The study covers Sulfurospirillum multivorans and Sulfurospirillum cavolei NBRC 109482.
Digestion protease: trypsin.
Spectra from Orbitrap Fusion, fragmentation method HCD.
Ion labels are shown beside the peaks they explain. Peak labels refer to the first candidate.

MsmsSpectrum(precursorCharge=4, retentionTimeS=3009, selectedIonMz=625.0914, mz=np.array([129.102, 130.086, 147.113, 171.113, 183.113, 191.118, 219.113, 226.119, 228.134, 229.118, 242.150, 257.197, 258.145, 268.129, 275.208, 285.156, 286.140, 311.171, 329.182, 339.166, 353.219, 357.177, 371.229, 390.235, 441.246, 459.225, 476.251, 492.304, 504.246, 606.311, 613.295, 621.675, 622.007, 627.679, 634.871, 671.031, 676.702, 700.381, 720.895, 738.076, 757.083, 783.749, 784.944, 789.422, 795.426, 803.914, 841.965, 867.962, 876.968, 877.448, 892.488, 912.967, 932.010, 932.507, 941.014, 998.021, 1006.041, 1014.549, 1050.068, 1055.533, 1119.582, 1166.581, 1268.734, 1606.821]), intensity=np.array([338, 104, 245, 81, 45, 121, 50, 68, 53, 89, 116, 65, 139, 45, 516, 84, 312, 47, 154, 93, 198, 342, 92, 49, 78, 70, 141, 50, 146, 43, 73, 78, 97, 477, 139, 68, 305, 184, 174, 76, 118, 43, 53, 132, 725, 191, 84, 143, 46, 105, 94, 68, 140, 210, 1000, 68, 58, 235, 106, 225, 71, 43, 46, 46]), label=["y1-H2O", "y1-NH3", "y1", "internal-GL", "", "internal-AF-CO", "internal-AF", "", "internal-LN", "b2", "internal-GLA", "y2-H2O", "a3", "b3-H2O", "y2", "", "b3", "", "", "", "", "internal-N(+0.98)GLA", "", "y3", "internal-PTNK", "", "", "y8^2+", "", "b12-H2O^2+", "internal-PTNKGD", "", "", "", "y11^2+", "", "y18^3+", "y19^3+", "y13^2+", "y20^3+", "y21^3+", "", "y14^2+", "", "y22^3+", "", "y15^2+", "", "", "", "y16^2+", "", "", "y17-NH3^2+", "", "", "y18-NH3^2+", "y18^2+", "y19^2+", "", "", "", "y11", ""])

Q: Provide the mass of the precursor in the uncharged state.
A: A neutral mass of 2496.336 Da follows from (m/z − 1.00728) × 4.

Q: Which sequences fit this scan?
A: {"IN(+0.98)GLAFPTNKGDGLDRPILNDKK": "probable"}

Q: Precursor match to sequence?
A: The calculated value is m/z 625.0907, and the resulting error is +1.1 ppm.

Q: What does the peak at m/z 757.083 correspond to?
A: That peak, m/z 757.083, is y21^3+: the last 21 residues (GLAFPTNKGDGLDRPILNDKK), charge 3+.

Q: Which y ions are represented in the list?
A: y1, y2, y3, y8, y11, y13, y14, y15, y16, y18, y19, y20, y21 and y22.

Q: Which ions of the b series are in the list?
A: b2 and b3.